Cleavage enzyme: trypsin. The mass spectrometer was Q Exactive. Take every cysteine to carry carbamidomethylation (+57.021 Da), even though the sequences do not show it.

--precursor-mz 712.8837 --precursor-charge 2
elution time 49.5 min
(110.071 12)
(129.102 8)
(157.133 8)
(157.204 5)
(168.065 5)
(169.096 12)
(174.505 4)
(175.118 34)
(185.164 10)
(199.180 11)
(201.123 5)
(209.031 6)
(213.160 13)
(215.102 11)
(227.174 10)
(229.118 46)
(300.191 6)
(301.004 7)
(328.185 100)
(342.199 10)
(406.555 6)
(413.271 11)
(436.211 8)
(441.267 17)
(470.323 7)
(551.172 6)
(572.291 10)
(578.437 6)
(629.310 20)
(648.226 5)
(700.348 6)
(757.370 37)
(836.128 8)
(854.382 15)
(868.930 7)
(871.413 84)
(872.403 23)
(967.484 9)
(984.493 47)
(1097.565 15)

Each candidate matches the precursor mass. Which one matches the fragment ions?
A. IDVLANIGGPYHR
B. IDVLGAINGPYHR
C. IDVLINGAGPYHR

Candidate C: IDVLINGAGPYHR.

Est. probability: 99%
Peak labels:
ion	m/z
immonium H	110.071
y1	175.118
int. VL-CO	185.164
int. LI-CO	199.180
a2	201.123
int. VL	213.160
int. DV	215.102
int. LI	227.174
b2	229.118
a3	300.191
b3	328.185
a4	413.271
y8^2	436.211
b4	441.267
y4	572.291
y5	629.310
y6	700.348
y7	757.370
y8-NH3	854.382
y8	871.413
y9	984.493